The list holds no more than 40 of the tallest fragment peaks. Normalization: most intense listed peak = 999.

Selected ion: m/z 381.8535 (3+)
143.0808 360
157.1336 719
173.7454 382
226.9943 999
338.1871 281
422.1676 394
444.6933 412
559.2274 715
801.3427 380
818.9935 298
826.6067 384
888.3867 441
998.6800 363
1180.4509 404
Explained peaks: 143.0808 -> b2 | 422.1676 -> y3 | 444.6933 -> y7(2+) | 559.2274 -> y4 | 801.3427 -> y6 | 888.3867 -> y7
ID: AALSELHC[+57.0215]DK
Confidence: 0.99
Modified residues: carbamidomethylation on C8
Molecular formula: C47H78N14O17S
Mass error: -0.3 ppm
Cleavages seen: 5 of 9
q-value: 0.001
Organism: Bos taurus
Neutral mass: 1142.539 Da
Cleavage: one end was not made by the enzyme
Residues whose order the peaks leave open: E5-L6, C8-K10

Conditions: This sample is of Homo sapiens origin. Experimental condition: treatment: empty vector. Peptides were produced with trypsin as the protease. The peptide ions were fragmented by HCD; the mass spectrometer was Orbitrap Exploris 480.